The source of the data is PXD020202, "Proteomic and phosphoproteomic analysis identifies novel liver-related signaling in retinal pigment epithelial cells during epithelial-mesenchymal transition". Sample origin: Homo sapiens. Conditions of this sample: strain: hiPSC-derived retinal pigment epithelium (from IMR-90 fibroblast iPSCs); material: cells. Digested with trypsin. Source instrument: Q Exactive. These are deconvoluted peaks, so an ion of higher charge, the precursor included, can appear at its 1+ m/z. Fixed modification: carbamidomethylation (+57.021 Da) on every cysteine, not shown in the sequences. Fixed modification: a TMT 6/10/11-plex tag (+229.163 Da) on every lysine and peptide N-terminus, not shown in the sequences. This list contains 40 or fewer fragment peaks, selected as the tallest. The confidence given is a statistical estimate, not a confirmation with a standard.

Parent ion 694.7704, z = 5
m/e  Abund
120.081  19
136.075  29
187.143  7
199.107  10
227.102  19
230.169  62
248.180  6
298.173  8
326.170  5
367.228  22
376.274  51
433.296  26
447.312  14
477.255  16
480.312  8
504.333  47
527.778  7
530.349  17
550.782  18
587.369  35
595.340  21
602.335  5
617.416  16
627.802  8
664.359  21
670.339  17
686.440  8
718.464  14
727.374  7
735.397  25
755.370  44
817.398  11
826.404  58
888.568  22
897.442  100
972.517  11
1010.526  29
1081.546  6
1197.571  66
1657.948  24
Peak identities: y1 +K = 376.27, y2 +G = 433.30, y3 +P = 530.35, y4 +G = 587.37, y5 +V = 686.44, y12 = 1657.95, b1 +H = 367.23, b2 +I = 480.31, b3 +D = 595.34, b3++ = 298.17, b4 +C = 755.37, b5 +A = 826.40, b6 +A = 897.44, b7 +I = 1010.53, a4 = 727.37, internal EP-CO = 199.11, internal EP = 227.10, internal KED = 602.34, Imm-Y = 136.08, tag ion = 230.17
Hits:
- HIDCAAIYGNEPEIGEALKEDVGPGK	0.99
Modified residues: only the fixed ones
Molecular formula: C144[13C]12H248N35[15N]3O48S
Theoretical neutral mass: 3468.8168 Da
Error: -0.3 ppm
Intensity explained: 62%
Bonds covered: 13 of 25
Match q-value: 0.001
Precursor neutral mass: 3468.816 Da
Order taken from the database: Y8-I14, G15-D21